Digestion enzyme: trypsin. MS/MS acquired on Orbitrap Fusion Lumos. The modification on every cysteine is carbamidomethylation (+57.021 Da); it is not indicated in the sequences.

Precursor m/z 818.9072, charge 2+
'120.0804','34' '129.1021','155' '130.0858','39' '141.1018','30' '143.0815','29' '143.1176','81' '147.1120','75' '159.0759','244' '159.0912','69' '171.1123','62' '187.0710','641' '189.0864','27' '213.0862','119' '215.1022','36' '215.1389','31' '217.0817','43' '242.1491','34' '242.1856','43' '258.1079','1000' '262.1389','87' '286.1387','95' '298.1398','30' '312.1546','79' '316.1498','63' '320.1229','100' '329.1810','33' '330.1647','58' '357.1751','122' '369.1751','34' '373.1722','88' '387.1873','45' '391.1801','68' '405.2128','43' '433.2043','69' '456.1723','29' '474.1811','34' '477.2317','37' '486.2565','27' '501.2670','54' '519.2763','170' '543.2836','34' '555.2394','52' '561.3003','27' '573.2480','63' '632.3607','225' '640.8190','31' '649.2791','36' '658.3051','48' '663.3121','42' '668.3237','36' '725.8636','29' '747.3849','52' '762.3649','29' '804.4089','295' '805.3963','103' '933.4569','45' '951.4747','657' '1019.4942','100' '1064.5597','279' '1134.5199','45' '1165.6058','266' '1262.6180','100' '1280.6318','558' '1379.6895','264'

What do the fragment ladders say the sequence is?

The neutral mass calculated from the precursor m/z 818.9072 and charge 2+ is 1635.800 Da.

Start at 19.018 (water plus a proton) and follow the y series from the C-terminus:
y1 147.1120: +128.0942 = K
y2 262.1389: +115.0269 = D
y3 391.1801: +129.0412 = E
y4 519.2763: +128.0962 = K
y5 632.3607: +113.0844 = L/I
y6 747.3849: +115.0242 = D
y7 804.4089: +57.0240 = G
y8 951.4747: +147.0658 = F
y9 1064.5597: +113.0850 = L/I
y10 1165.6058: +101.0461 = T
y11 1280.6318: +115.0260 = D
y12 1379.6895: +99.0577 = V
Whole peptide (MH+) minus the last y ion: 257.12 = perhaps A + W, or E + K, or E + Q (order unknown)

b series, read from the N-terminus, beginning at a proton (1.007):
b 187.0710: +186.0637 = perhaps W, or A + D, or E + G (order unknown)
b 258.1079: +71.0369 = A
b 357.1751: +99.0672 = V
b 573.2480: +216.0729 = perhaps D + T, or E + S (order unknown)

Reading, N- to C-terminus: {186.0637}AVDTLFGDLKEDK (unresolved stretches are given as masses). L stands for leucine or isoleucine, which have the same mass.

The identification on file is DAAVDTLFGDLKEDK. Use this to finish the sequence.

186.0637: DA, 186.064 by calculation
Total: 1635.799 Da calculated, 1635.800 Da from the precursor.

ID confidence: 0.99
Annotation: 120.0804 (imm F), 129.1021 (y1-H2O), 130.0858 (y1-NH3), 143.0815 (int(AA)), 143.1176 (int(AV-CO)), 147.1120 (y1), 159.0759 (a2), 171.1123 (int(AV)), 187.0710 (b2), 189.0864 (int(DT-CO)), 215.1022 (int(VD)), 215.1389 (int(TL)), 217.0817 (int(DT)), 242.1491 (int(AAV)), 242.1856 (int(LK)), 258.1079 (b3), 262.1389 (y2), 286.1387 (int(AVD)), 298.1398 (int(VDT-H2O)), 312.1546 (int(DTL-H2O)), 316.1498 (int(VDT)), 320.1229 (int(FGD)), 329.1810 (a4), 330.1647 (int(DTL)), 357.1751 (b4), 373.1722 (y3-H2O), 387.1873 (int(AVDT)), 391.1801 (y3), 433.2043 (int(LFGD)), 477.2317 (int(DTLF)), 486.2565 (int(DLKE)), 501.2670 (y4-H2O), 519.2763 (y4), 555.2394 (b6-H2O), 573.2480 (b6), 632.3607 (y5), 640.8190 (y11^2), 668.3237 (b7-H2O), 725.8636 (y13^2), 747.3849 (y6), 804.4089 (y7), 933.4569 (y8-H2O), 951.4747 (y8), 1064.5597 (y9), 1165.6058 (y10), 1262.6180 (y11-H2O), 1280.6318 (y11), 1379.6895 (y12)